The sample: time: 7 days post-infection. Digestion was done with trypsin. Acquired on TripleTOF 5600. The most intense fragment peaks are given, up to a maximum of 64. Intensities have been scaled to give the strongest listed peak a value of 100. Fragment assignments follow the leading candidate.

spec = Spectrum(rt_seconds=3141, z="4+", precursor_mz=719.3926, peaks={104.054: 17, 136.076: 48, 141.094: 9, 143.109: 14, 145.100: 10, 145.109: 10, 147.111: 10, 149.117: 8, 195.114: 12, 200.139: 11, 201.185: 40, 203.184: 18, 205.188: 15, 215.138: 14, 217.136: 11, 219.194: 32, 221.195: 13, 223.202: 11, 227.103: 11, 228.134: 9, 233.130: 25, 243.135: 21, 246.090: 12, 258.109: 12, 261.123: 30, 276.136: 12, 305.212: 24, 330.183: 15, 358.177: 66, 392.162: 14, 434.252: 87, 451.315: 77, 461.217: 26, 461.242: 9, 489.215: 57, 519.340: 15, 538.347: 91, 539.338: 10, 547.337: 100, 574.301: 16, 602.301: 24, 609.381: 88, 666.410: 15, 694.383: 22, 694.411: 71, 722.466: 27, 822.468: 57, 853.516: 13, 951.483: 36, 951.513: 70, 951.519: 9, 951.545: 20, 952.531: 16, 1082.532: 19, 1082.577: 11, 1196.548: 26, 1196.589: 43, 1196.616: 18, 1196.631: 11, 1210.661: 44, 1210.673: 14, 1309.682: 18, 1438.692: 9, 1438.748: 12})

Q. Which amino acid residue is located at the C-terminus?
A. It is lysine (K).

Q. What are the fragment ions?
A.
b2 547.34
y2 538.35
y3 609.38
b1 434.25
y1 451.32
b3 694.41
b5 951.51
PPY internal 358.18
b4 822.47
PPYM internal 489.22
imm Y 136.08
b7 1196.59
PY internal 261.12
y4 722.47
PPYMI internal 602.30
whole tag 305.21
IE internal 243.14
b6 1082.53
b8 1309.68
imm M 104.05
a2 519.34
a3 666.41
IE-CO internal 215.14
PYM internal 392.16
y8 1210.67
y5 853.52
MN internal 246.09
QE internal 258.11
NI-CO internal 200.14
y16-NH3++ 1082.58
NI internal 228.13
b9 1438.69

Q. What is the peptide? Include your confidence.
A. [iTRAQ8plex]-ELFQEMNIELIPPYMIASK[iTRAQ8plex]
Assignment confidence: almost certain, 99%

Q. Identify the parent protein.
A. Actin like 6A (ACTL6A, A0ABI7XXA1), residues 208 to 226.

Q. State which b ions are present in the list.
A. b1, b2, b3, b4, b5, b6, b7, b8 and b9.